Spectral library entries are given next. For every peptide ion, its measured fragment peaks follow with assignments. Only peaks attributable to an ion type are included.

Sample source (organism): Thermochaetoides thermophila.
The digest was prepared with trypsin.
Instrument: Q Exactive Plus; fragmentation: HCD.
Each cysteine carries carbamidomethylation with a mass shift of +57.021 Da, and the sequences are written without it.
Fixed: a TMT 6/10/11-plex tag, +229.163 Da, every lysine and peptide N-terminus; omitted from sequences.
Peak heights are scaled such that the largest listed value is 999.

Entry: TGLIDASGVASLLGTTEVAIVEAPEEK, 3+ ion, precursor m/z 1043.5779
(230.170, 75) tag ion
(231.097, 41) TE internal
(330.166, 25) TEV internal
(376.276, 107) y1
(501.323, 43) b3
(505.318, 114) y2
(614.408, 90) b4
(648.870, 285) y10-17^2
(729.433, 108) b5
(731.412, 999) y4
(784.444, 50) y5-18
(800.470, 84) b6
(802.449, 455) y5
(887.498, 72) b7
(899.488, 109) y15-17^2
(913.487, 69) y6-18
(931.493, 426) y6
(944.523, 210) b8
(1012.540, 26) y7-18
(1030.559, 438) y7
(1114.628, 201) b10
(1143.643, 186) y8
(1183.647, 154) b11-18
(1201.658, 152) b11
(1214.682, 188) y9
(1296.731, 114) b12-18
(1313.753, 84) y10
(1314.748, 193) b12
(1427.826, 211) b13
(1484.838, 79) b14
(1585.885, 37) b15
(1701.916, 26) y14
Estimated confidence: 0.99

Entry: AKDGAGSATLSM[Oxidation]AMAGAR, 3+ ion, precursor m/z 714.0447
(175.118, 28) y1
(230.169, 43) tag ion
(387.248, 164) b3^2
(451.277, 22) b5^2
(479.788, 20) b6^2
(523.305, 38) b7^2
(558.823, 55) b8^2
(576.291, 29) y6
(600.342, 26) b9-18^2
(609.346, 95) b9^2
(656.885, 18) b10-18^2
(659.326, 25) y7-64
(665.888, 42) b10^2
(692.712, 999) precursor-64^3
(700.401, 19) b11-18^2
(708.040, 17) precursor-18^3
(708.372, 25) precursor-17^3
(709.403, 29) b11^2
(746.360, 70) y8-64
(782.924, 13) b12^2
(810.356, 24) y8
(818.441, 17) b13^2
(859.445, 40) y9-64
(1031.526, 14) y11-64
(1175.585, 19) y13-64
(1303.638, 58) y15-64
(1367.641, 21) y15
Estimated confidence: 0.99

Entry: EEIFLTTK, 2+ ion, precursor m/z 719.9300
(120.080, 134) imm. F
(230.170, 855) tag ion
(233.163, 154) IF-28 internal
(261.159, 74) IF internal
(331.216, 167) a1
(359.211, 476) b1
(376.275, 415) y1
(460.259, 122) a2
(477.322, 437) y2
(488.254, 999) b2
(573.341, 168) a3
(578.369, 700) y3
(601.338, 669) b3
(691.453, 439) y4
(710.926, 249) precursor-18^2
(748.406, 924) b4
(833.495, 86) a5
(838.521, 906) y5
(861.489, 539) b5
(944.525, 117) b6-18
(951.607, 407) y6
(962.535, 249) b6
(1045.578, 142) b7-18
(1063.583, 88) b7
(1080.649, 402) y7
Estimated confidence: 0.99

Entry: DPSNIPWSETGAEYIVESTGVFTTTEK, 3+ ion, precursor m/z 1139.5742
(136.075, 72) imm. Y
(159.091, 86) imm. W
(230.169, 123) tag ion
(345.196, 74) b1
(376.275, 277) y1
(505.318, 75) y2
(606.365, 108) y3
(643.327, 170) b4
(707.409, 190) y4
(728.412, 120) a5
(756.406, 999) b5
(808.460, 245) y5
(955.526, 442) y6
(1039.536, 178) b7
(1054.594, 93) y7
(1111.619, 273) y8
(1126.570, 72) b8
(1212.657, 99) y9
(1255.623, 91) b9
(1299.693, 140) y10
(1356.662, 64) b10
(1410.740, 50) y11-18
(1428.738, 70) y11
(1484.722, 69) b12
(1527.798, 71) y12
Estimated confidence: 0.99